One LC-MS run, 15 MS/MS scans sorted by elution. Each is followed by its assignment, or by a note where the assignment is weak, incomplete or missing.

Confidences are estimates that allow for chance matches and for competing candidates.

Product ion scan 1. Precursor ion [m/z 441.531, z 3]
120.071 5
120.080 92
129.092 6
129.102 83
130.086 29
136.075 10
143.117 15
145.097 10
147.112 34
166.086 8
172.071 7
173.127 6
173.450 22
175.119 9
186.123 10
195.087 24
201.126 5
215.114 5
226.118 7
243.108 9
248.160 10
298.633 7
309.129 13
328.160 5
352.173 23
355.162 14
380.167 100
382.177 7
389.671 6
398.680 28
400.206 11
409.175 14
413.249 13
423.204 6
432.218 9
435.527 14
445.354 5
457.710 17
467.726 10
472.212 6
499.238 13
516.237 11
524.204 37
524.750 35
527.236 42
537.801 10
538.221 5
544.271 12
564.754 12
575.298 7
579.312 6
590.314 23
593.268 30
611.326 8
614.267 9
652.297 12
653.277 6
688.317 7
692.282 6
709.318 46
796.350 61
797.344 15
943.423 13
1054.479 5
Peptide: HGGGAFSGKDC[+58.0055]TK
How sure: 0.90
Observed mass: 1321.571 Da
Annotated peaks: 147.112 = y1, 248.160 = y2, 409.175 = y3, 524.204 = y4, 652.297 = y5, 709.318 = y6, 355.162 = y6++, 796.350 = y7, 398.680 = y7++, 943.423 = y8, 472.212 = y8++, 564.754 = y11++, 593.268 = y12++, 195.087 = b2, 309.129 = b4, 380.167 = b5, 527.236 = b6, 614.267 = b7, 457.710 = b10++, 538.221 = b11++, 129.102 = y1-H2O, 130.086 = y1-NH3, 389.671 = y7-H2O++, 298.633 = b7-H2O++, 653.277 = b8-H2O, 352.173 = a5, 499.238 = a6, 435.527 = prec-H2O+++, 172.071 = int GGG, 186.123 = int GK, 243.108 = int GGGA, 120.080 = Imm-F

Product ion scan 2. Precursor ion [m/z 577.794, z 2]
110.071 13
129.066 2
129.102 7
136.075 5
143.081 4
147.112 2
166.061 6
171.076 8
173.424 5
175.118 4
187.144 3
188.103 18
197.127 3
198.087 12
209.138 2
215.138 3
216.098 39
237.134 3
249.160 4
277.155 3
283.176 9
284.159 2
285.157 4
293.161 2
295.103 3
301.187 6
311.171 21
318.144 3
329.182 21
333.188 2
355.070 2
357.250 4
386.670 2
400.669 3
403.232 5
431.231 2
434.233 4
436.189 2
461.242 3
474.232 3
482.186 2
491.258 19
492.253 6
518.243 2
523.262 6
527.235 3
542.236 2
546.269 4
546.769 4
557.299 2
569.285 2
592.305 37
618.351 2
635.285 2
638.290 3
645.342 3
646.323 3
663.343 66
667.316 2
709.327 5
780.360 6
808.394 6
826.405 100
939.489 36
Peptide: NTLYATGTTGR
How sure: 0.99
Calculated monoisotopic mass: 1153.5728 Da
Taxon: Enterocloster citroniae
Observed mass: 1153.573 Da
Annotated peaks: 175.118 = y1, 333.188 = y3, 434.233 = y4, 491.258 = y5, 592.305 = y6, 663.343 = y7, 826.405 = y8, 939.489 = y9, 216.098 = b2, 329.182 = b3, 808.394 = y8-H2O, 461.242 = y9-H2O++, 198.087 = b2-H2O, 311.171 = b3-H2O, 474.232 = b4-H2O, 646.323 = b6-H2O, 188.103 = a2, 301.187 = a3, 569.285 = prec-NH3++, 187.144 = int TL-CO, 197.127 = int TL-H2O, 215.138 = int TL, 249.160 = int LY-CO, 277.155 = int LY, 136.075 = Imm-Y

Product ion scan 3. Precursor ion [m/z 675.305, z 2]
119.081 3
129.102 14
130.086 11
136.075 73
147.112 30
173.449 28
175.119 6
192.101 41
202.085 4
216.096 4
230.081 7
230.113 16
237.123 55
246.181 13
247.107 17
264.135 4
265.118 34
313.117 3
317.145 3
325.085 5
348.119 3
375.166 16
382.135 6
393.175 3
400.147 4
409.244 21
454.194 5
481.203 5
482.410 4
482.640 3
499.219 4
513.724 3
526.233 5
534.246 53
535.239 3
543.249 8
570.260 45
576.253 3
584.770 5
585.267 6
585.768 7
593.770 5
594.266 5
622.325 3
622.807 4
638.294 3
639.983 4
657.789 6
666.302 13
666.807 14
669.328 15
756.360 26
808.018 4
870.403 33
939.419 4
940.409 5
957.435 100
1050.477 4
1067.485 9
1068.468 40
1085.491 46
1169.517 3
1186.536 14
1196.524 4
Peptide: YTQSNSVC[+58.0055]YVK
How sure: 0.90
Observed mass: 1348.595 Da
Annotated peaks: 147.112 = y1, 246.181 = y2, 409.244 = y3, 570.260 = y4, 669.328 = y5, 756.360 = y6, 870.403 = y7, 957.435 = y8, 1085.491 = y9, 543.249 = y9++, 1186.536 = y10, 593.770 = y10++, 265.118 = b2, 393.175 = b3, 129.102 = y1-H2O, 130.086 = y1-NH3, 939.419 = y8-H2O, 940.409 = y8-NH3, 1067.485 = y9-H2O, 1068.468 = y9-NH3, 534.246 = y9-H2O++, 1169.517 = y10-NH3, 584.770 = y10-H2O++, 585.267 = y10-NH3++, 247.107 = b2-H2O, 375.166 = b3-H2O, 237.123 = a2, 666.302 = prec-H2O++, 216.096 = int QS, 230.113 = int TQ, 317.145 = int TQS, 325.085 = int C[+58.0055]Y, 136.075 = Imm-Y, 585.768 = y10-NH3++ isotope, 666.807 = prec-H2O++ isotope

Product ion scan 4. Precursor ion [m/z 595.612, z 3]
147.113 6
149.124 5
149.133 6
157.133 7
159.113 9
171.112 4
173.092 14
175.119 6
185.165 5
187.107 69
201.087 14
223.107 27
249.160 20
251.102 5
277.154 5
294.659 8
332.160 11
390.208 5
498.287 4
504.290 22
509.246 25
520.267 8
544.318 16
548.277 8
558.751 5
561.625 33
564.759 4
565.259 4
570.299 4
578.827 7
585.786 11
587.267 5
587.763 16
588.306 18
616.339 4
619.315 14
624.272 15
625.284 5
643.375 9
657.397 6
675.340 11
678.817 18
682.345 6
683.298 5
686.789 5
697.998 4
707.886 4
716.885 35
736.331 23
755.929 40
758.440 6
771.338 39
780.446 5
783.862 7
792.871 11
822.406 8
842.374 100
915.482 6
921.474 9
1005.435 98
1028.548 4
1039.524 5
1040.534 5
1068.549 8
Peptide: AEIDGEMGDSHVGLQAR
How sure: 0.90
Calculated monoisotopic mass: 1783.8159 Da
Observed mass: 1783.814 Da
Annotated peaks: 175.119 = y1, 544.318 = y5, 780.446 = y7, 1039.524 = y10, 520.267 = y10++, 585.786 = y11++, 678.817 = y13++, 736.331 = y14++, 792.871 = y15++, 201.087 = b2, 783.862 = y15-H2O++, 173.092 = a2, 1040.534 = y10 isotope

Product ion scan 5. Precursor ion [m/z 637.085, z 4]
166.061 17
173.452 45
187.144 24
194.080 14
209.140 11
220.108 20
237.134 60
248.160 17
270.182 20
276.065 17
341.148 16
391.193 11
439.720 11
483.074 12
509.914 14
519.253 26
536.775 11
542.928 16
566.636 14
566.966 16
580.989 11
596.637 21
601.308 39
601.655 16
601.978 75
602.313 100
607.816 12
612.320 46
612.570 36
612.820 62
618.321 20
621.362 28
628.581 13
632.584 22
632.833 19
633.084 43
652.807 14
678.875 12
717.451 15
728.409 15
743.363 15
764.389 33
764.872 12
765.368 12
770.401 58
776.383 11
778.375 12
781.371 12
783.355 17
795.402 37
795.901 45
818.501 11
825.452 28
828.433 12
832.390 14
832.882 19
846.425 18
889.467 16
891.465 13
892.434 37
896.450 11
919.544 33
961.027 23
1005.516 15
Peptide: VHC[+58.0055]NIGTIGHVDHGKTTLTAAITK
How sure: 0.90
Taxon: [Clostridium] asparagiforme
Observed mass: 2544.311 Da
Annotated peaks: 248.160 = y2, 717.451 = y7, 818.501 = y8, 919.544 = y9, 621.362 = y12++, 678.875 = y13++, 728.409 = y14++, 825.452 = y16++, 961.027 = y19++, 770.401 = y22+++, 612.320 = y23++++, 237.134 = b2, 652.807 = b12++, 542.928 = b15+++, 209.140 = a2, 632.584 = prec-H2O++++, 632.833 = prec-NH3++++, 612.570 = y23++++ isotope, 612.820 = y23++++ 2nd isotope, 633.084 = prec-NH3++++ isotope

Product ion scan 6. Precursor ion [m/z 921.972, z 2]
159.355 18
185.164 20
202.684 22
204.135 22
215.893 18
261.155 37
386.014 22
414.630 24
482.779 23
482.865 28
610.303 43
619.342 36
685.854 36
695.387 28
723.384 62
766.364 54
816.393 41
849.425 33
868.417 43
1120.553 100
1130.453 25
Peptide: VIVC[+58.0055]HLGNGSSVSASIGGK
How sure: 0.90
Taxon: Enterocloster citroniae
Observed mass: 1841.929 Da
Annotated peaks: 204.135 = y2, 261.155 = y3, 619.342 = y7, 1120.553 = y13, 685.854 = y15++, 766.364 = y16++, 610.303 = b5, 723.384 = b6, 185.164 = a2, 695.387 = a6

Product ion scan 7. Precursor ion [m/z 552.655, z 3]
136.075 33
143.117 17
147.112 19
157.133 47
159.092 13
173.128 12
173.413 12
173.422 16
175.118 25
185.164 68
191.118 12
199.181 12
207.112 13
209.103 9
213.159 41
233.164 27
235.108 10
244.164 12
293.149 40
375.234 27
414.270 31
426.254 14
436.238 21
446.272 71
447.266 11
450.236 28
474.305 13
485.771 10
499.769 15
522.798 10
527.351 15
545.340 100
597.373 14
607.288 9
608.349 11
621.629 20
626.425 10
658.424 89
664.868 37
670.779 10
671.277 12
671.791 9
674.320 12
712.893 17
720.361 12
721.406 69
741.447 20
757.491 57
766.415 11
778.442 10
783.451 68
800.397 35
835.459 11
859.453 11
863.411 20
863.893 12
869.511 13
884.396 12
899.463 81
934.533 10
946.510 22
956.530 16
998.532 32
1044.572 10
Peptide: M(ox)AGLKPDAVVLVATVR
How sure: 0.90
Calculated monoisotopic mass: 1654.9440 Da
Observed mass: 1654.943 Da
Annotated peaks: 175.118 = y1, 375.234 = y3, 446.272 = y4, 545.340 = y5, 658.424 = y6, 757.491 = y7, 800.397 = b8, 899.463 = b9, 450.236 = b9++, 998.532 = b10, 499.769 = b10++, 934.533 = b10-CH4SO

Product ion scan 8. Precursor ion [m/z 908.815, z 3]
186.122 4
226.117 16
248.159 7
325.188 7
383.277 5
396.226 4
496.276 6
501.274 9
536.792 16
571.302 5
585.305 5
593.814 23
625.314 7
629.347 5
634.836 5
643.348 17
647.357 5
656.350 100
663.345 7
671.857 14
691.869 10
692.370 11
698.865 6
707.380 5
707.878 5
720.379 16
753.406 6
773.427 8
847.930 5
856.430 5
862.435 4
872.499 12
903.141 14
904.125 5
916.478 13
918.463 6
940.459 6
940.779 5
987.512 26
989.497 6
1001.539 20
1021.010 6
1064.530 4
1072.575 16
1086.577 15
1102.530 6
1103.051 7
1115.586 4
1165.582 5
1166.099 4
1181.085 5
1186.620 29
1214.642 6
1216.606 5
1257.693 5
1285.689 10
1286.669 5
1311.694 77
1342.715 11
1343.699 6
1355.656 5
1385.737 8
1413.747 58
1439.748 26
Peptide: LLREFNVEANVGAPQVAYKETFTK
How sure: 0.99
Calculated monoisotopic mass: 2723.4283 Da
Observed mass: 2723.423 Da
Annotated peaks: 248.159 = y2, 496.276 = y4, 625.314 = y5, 753.406 = y6, 916.478 = y7, 987.512 = y8, 1086.577 = y9, 1214.642 = y10, 1311.694 = y11, 656.350 = y11++, 691.869 = y12++, 1439.748 = y13, 720.379 = y13++, 383.277 = b3, 773.427 = b6, 872.499 = b7, 1001.539 = b8, 501.274 = b8++, 1072.575 = b9, 536.792 = b9++, 1186.620 = b10, 593.814 = b10++, 1285.689 = b11, 643.348 = b11++, 1342.715 = b12, 671.857 = b12++, 1413.747 = b13, 707.380 = b13++, 918.463 = y17-NH3++, 585.305 = b10-NH3++, 634.836 = b11-NH3++, 663.345 = b12-NH3++, 698.865 = b13-NH3++, 1257.693 = a11, 903.141 = prec-NH3+++, 226.117 = int PQ, 325.188 = int PQV, 396.226 = int APQV, 692.370 = y12++ isotope, 707.878 = b13++ isotope

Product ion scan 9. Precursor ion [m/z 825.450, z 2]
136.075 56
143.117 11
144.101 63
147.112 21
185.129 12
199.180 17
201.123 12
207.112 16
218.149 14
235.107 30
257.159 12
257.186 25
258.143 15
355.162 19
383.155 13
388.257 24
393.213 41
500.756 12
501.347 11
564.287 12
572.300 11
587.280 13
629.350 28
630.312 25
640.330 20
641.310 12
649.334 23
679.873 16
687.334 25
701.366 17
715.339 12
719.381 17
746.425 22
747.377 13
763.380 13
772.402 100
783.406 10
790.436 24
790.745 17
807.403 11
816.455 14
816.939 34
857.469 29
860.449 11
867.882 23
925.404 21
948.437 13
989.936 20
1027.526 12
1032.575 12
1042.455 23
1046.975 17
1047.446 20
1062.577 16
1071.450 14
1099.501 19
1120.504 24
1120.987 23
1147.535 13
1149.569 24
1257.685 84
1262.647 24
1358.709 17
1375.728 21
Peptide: KYTPQEISAMILQK
How sure: 0.99
Calculated monoisotopic mass: 1648.8858 Da
Observed mass: 1648.885 Da
Annotated peaks: 147.112 = y1, 388.257 = y3, 501.347 = y4, 790.436 = y7, 1032.575 = y9, 1257.685 = y11, 629.350 = y11++, 1358.709 = y12, 679.873 = y12++, 393.213 = b3, 747.377 = b6, 860.449 = b7, 1149.569 = b10, 1262.647 = b11, 1375.728 = b12, 257.159 = y2-H2O, 258.143 = y2-NH3, 572.300 = y10-NH3++, 500.756 = b9-H2O++, 816.455 = prec-H2O++, 816.939 = prec-NH3++, 355.162 = int PQE, 136.075 = Imm-Y

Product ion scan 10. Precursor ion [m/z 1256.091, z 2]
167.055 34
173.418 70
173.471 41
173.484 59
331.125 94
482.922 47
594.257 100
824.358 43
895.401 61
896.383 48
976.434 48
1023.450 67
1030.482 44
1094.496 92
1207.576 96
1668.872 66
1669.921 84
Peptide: TNDVAGDGTTTATVLAQAMVNEGM(ox)K
How sure: 0.90
Calculated monoisotopic mass: 2510.1629 Da
Observed mass: 2510.167 Da
Annotated peaks: 594.257 = y5, 824.358 = y7, 895.401 = y8, 1023.450 = y9, 1094.496 = y10, 1207.576 = y11, 331.125 = b3

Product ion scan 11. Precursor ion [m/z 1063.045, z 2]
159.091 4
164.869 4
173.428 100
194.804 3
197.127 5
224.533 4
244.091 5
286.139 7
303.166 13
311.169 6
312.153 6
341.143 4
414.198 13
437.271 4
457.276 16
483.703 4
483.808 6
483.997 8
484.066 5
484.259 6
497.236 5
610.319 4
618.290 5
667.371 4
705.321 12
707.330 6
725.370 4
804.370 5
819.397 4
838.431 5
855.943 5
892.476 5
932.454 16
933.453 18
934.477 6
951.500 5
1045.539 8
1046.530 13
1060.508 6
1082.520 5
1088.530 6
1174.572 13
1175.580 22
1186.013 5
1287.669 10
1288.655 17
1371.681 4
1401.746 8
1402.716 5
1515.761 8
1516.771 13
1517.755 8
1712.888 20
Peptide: LGDQPVDLLEINISC[+58.0055]PNVK
How sure: 0.90
Taxon: [Clostridium] asparagiforme
Observed mass: 2124.075 Da
Annotated peaks: 457.276 = y4, 618.290 = y5, 705.321 = y6, 932.454 = y8, 1045.539 = y9, 1174.572 = y10, 1287.669 = y11, 1515.761 = y13, 286.139 = b3, 414.198 = b4, 610.319 = b6, 838.431 = b8, 951.500 = b9, 707.330 = b7-H2O, 934.477 = b9-NH3, 311.169 = int PNV, 312.153 = int PVD, 341.143 = int DQP, 933.453 = y8 isotope, 1516.771 = y13 isotope

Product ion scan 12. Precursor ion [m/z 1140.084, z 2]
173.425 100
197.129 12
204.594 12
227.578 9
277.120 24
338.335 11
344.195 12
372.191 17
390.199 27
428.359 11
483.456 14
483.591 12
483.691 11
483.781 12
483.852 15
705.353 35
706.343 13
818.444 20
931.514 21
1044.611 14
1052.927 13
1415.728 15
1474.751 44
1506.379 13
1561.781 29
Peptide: EFILTNSPSMDILISSNLER
How sure: 0.90
Calculated monoisotopic mass: 2278.1515 Da
Observed mass: 2278.153 Da
Annotated peaks: 705.353 = y6, 818.444 = y7, 931.514 = y8, 1044.611 = y9, 1474.751 = y13, 1561.781 = y14, 277.120 = b2, 390.199 = b3, 372.191 = b3-H2O

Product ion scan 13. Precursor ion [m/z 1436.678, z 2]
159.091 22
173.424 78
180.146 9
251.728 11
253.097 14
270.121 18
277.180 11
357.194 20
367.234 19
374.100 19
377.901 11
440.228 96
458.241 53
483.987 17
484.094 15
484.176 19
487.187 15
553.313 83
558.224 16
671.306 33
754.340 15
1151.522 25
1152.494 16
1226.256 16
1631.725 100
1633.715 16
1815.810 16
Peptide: GIWTIPC[+58.0055]DIALPC[+58.0055]ATQNELNLEDAR
How sure: 0.60
Alternatives: something unlisted (0.40)
Observed mass: 2871.341 Da
Annotated peaks: 1631.725 = y14, 1151.522 = y20++, 357.194 = b3, 458.241 = b4, 440.228 = b4-H2O, 553.313 = b5-H2O, 374.100 = int PC[+58.0055]D, 487.187 = int IPC[+58.0055]D, 558.224 = int PC[+58.0055]DIA, 671.306 = int PC[+58.0055]DIAL, 159.091 = Imm-W

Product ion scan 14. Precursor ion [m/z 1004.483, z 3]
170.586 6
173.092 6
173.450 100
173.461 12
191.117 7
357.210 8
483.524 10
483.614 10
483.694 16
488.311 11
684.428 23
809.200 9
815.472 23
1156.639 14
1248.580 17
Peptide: VAETTGKDAM(ox)EVFEEAMNNIMPVLEVK
How sure: 0.60
Alternatives: something unlisted (0.40)
Observed mass: 3010.427 Da
Annotated peaks: 488.311 = y4, 684.428 = y6, 815.472 = y7, 1156.639 = y10, 1248.580 = b12, 357.210 = y3-H2O

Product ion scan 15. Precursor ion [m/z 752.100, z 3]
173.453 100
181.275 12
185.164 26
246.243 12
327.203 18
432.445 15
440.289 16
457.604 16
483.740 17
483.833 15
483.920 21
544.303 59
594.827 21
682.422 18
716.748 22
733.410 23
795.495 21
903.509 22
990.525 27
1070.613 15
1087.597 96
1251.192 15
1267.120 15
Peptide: VLNILELLGTTPSGLSLSDIAK
How sure: 0.90
Calculated monoisotopic mass: 2253.2832 Da
Taxon: Enterocloster hominis
Observed mass: 2253.278 Da
Annotated peaks: 733.410 = y7, 903.509 = y9, 1087.597 = y11, 544.303 = y11++, 594.827 = y12++, 327.203 = b3, 440.289 = b4, 682.422 = b6, 795.495 = b7, 185.164 = a2

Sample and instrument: Conditions of this sample: material: cell lysate; treatment: vehicle (DMSO); time: 4 h. The digest was prepared with trypsin. Data were collected on Orbitrap Fusion.